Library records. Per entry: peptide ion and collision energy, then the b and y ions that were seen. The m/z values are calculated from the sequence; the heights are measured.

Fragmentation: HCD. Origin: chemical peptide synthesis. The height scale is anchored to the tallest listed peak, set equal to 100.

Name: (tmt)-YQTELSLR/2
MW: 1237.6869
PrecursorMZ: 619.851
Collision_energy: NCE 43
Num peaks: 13
175.119 100 y1+
288.203 11 y2+
375.235 11 y3+
393.234 35 b1+
488.319 31 y4+
521.292 30 b2+
617.362 5 y5+
622.340 23 b3+
718.409 8 y6+
751.382 55 b4+
846.468 10 y7+
864.466 16 b5+
951.498 12 b6+

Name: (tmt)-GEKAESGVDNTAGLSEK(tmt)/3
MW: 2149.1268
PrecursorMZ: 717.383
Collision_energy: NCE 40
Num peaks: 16
376.276 77 y1+
494.269 2 b8++
505.318 31 y2+
544.329 30 b3+
592.350 100 y3+
615.366 22 b4+
705.434 22 y4+
744.409 30 b5+
762.456 81 y5+
831.441 10 b6+
833.493 41 y6+
888.462 27 b7+
934.541 7 y7+
987.531 12 b8+
1102.558 13 b9+
1216.601 6 b10+

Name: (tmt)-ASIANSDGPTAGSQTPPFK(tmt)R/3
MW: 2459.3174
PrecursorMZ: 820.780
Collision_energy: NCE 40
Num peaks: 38
175.119 41 y1+
301.207 54 b1+
388.239 100 b2+
388.753 4 y4++
437.279 44 y5++
487.803 6 y6++
501.323 88 b3+
532.377 7 y2+
551.832 3 y7++
572.361 78 b4+
595.348 5 y8++
623.859 7 y9++
659.377 13 y10++
679.445 2 y3+
686.403 57 b5+
709.901 2 y11++
758.428 8 y12++
773.435 24 b6+
776.498 22 y4+
786.938 27 y13++
844.452 2 y14++
873.551 88 y5+
888.462 92 b7+
945.484 68 b8+
974.598 15 y6+
980.508 2 y17++
1102.657 13 y7+
1143.584 9 b10+
1189.689 9 y8+
1214.621 4 b11+
1246.711 26 y9+
1271.643 2 b12+
1317.748 14 y10+
1358.675 4 b13+
1418.795 16 y11+
1486.734 3 b14+
1515.848 3 y12+
1572.870 6 y13+

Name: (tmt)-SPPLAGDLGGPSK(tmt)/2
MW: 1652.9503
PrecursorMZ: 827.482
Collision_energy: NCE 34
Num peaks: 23
317.202 46 b1+
376.276 8 y1+
414.255 2 b2+
560.361 11 y3+
617.382 11 y4+
620.859 7 y11++
624.392 7 b4+
669.385 100 y12++
674.403 17 y5+
695.429 6 b5+
752.450 2 b6+
787.488 23 y6+
867.477 15 b7+
902.514 4 y7+
959.536 11 y8+
980.561 3 b8+
1030.573 8 y9+
1037.583 2 b9+
1094.604 3 b10+
1143.657 3 y10+
1240.710 8 y11+
1278.689 1 b12+
1337.763 19 y12+

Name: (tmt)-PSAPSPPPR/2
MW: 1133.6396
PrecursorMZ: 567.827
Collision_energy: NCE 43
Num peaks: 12
175.119 45 y1+
272.172 13 y2+
369.224 11 y3+
414.255 34 b2+
466.277 55 y4+
485.292 74 b3+
553.309 9 y5+
582.345 8 b4+
650.362 42 y6+
669.377 100 b5+
721.399 13 y7+
808.431 15 y8+

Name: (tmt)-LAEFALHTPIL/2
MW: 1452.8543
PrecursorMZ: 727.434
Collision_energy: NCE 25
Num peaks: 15
245.186 3 y2+
342.239 62 y3+
414.291 1 b2+
443.286 16 y4+
506.295 34 b7++
543.334 10 b3+
556.819 100 b8++
580.345 6 y5+
605.345 5 b9++
661.887 41 b10++
690.402 3 b4+
761.440 9 b5+
874.524 22 b6+
1011.582 14 b7+
1112.630 29 b8+

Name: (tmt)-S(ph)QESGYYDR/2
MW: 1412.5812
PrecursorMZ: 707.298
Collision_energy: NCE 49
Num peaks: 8
175.119 100 y1+
290.146 8 y2+
453.209 4 y3+
616.273 2 y4+
654.270 1 b3+
673.294 5 y5+
760.326 10 y6+
889.369 2 y7+

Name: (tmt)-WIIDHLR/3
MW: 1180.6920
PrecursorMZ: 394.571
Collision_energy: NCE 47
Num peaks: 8
175.119 79 y1+
213.135 9 y3++
288.203 36 y2+
416.250 100 b1+
425.262 36 y3+
529.334 11 b2+
540.289 7 y4+
653.373 1 y5+

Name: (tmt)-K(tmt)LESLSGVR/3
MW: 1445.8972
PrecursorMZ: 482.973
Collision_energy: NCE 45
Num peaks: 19
175.119 100 y1+
274.187 5 y2+
294.218 20 b1++
331.209 9 y3+
350.760 12 b2++
415.281 58 b3++
418.241 18 y4+
458.797 62 b4++
515.339 19 b5++
531.325 10 y5+
558.855 18 b6++
587.366 7 b7++
618.357 33 y6+
700.512 1 b2+
747.400 12 y7+
829.555 4 b3+
860.484 20 y8+
916.587 6 b4+
1029.671 1 b5+

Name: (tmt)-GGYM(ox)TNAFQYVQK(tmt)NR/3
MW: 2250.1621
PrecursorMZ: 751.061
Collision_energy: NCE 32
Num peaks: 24
175.119 66 y1+
287.192 18 b1+
289.162 21 y2+
344.213 18 b2+
387.743 13 y4++
437.277 16 y5++
507.276 39 b3+
518.809 13 y6++
582.838 21 y7++
646.420 13 y3+
654.312 21 b4+
656.372 26 y8++
691.891 24 y9++
748.912 100 y10++
755.360 16 b5+
774.478 45 y4+
799.436 24 y11++
869.402 16 b6+
873.547 21 y5+
940.440 34 b7+
1036.610 26 y6+
1087.508 13 b8+
1164.669 18 y7+
1311.737 13 y8+

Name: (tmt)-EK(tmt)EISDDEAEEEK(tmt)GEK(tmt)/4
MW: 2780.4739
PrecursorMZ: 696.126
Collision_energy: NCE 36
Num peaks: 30
358.739 7 b2++
359.213 13 b1+
376.276 46 y1+
423.260 75 b3++
460.302 41 y4++
479.802 35 b4++
505.318 12 y2+
523.318 19 b5++
524.824 32 y5++
562.340 38 y3+
580.832 100 b6++
589.345 36 y6++
638.345 93 b7++
653.866 20 y7++
689.385 49 y8++
702.867 47 b8++
738.385 21 b9++
740.721 8 b13+++
753.906 52 y9++
759.728 5 b14+++
802.742 10 b15+++
802.906 37 b10++
808.430 16 y15+++
811.420 54 y10++
867.428 19 b11++
868.933 10 y11++
912.449 30 y12++
931.949 10 b12++
968.991 13 y13++
1033.512 7 y14++

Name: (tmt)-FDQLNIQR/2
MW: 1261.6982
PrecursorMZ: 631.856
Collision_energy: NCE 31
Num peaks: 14
175.119 73 y1+
303.178 10 y2+
377.239 19 b1+
416.262 6 y3+
492.266 96 b2+
530.305 8 y4+
620.324 50 b3+
643.389 12 y5+
733.408 38 b4+
771.447 100 y6+
847.451 87 b5+
886.474 35 y7+
960.535 42 b6+
1088.594 33 b7+

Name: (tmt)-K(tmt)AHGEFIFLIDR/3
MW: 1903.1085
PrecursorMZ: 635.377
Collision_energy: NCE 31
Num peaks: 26
175.119 100 y1+
290.146 4 y2+
294.218 9 b1++
329.736 13 b2++
398.266 47 b3++
403.230 6 y3+
426.776 15 b4++
491.298 47 b5++
516.314 8 y4+
564.832 47 b6++
587.428 6 b1+
621.374 66 b7++
623.833 7 y10++
658.465 5 b2+
659.351 3 y11++
663.382 18 y5+
694.908 79 b8++
751.450 53 b9++
776.466 12 y6+
807.992 11 b10++
865.506 88 b11++
923.535 19 y7+
1052.578 9 y8+
1109.599 37 y9+
1246.658 11 y10+
1317.695 9 y11+